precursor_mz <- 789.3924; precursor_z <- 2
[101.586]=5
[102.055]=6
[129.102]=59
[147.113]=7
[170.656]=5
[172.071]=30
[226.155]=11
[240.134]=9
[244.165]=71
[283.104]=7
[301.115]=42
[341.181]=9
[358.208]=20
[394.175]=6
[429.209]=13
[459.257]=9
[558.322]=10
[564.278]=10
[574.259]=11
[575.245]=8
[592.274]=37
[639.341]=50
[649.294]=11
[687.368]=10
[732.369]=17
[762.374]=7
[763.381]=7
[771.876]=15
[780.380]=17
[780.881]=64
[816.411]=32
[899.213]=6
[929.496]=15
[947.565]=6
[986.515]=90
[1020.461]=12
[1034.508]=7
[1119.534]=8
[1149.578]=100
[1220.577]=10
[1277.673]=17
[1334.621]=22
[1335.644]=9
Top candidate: NGEKYGIEEVTNPK
P(correct): 99%
Elemental formula: C68H108N18O25 | Share of listed intensity explained: 90% | Protein match: DUF1667 domain-containing protein (CPZ25_007865, A0A4V1GLW9) | Organism: Eubacterium maltosivorans
Peaks accounted for: immonium E 102.055, y1-H2O 129.102, y1 147.113, b2 172.071, y2-H2O 226.155, y2 244.165, b3-H2O 283.104, b3 301.115, y3-NH3 341.181, y3 358.208, b4 429.209, y4 459.257, y5 558.322, a5 564.278, b5-H2O 574.259, b5-NH3 575.245, b5 592.274, y11^2+ 639.341, b6 649.294, y6 687.368, y13^2+ 732.369, b7 762.374, parent-NH3^2+ 780.881, y7 816.411, y8 929.496, y9 986.515, b9 1020.461, b10 1119.534, y10 1149.578, b11 1220.577, y11 1277.673, b12 1334.621

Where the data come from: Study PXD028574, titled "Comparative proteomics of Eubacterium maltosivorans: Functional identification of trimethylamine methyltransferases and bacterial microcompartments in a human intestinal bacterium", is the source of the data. organism=Eubacterium maltosivorans. Eubacterium maltosivorans, a human gut bacterium, was grown on different quaternary amines (carnitine, choline, betaine) and a further condition to identify proteins such as trimethylamine methyltransferases and bacterial microcompartment proteins involved in their degradation. Each condition was done in two biological replicates and analysed by shotgun proteomics. The sample: material: cells; medium: basal medium with 2.5 g/L peptone and 2.5 g/L yeast extract; time: late exponential phase. For digestion, trypsin was used. Setup: Orbitrap Exploris 480, HCD.